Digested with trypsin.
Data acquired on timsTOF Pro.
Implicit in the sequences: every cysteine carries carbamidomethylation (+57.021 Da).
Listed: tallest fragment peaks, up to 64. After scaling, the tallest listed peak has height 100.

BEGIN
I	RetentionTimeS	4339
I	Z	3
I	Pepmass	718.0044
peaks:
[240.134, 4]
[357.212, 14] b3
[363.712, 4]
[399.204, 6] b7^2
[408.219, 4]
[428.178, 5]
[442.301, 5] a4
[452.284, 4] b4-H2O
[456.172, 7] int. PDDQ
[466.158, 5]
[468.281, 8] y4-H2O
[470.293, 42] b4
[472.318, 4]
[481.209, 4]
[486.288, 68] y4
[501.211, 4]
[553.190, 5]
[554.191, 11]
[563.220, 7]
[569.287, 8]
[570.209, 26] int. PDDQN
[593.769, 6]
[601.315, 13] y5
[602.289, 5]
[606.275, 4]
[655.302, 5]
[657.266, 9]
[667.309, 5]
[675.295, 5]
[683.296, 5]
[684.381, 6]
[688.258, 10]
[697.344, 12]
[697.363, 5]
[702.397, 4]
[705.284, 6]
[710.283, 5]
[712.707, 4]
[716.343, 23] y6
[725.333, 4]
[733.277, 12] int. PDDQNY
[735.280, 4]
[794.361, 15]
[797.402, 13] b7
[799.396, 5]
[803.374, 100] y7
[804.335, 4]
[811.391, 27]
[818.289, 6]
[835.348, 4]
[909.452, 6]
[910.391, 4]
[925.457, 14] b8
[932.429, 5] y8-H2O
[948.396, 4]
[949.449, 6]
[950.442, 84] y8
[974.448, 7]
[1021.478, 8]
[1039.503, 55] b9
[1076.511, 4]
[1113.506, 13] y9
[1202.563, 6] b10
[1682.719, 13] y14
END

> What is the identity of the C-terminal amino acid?
Lysine (K).

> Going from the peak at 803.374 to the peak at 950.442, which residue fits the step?
The gap equals 147.068 and corresponds to phenylalanine (F), which has a residue mass of 147.068.

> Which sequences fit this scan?
1. DIKIPDDQNYFSDDPLEK, 0.99

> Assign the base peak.
The ion y7 gives the peak at m/z 803.374; it corresponds to the last 7 residues (SDDPLEK), charge 1+.

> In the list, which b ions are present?
b3, b4, b7, b8, b9 and b10.

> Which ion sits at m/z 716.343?
m/z 716.343 is y6: the last 6 residues (DDPLEK), charge 1+.

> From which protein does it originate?
Complement component c3a, duplicate 6 (A0A8C2AG39, Cyprinus carpio), residues 87 to 104; it is shared, with other genes numbering 19.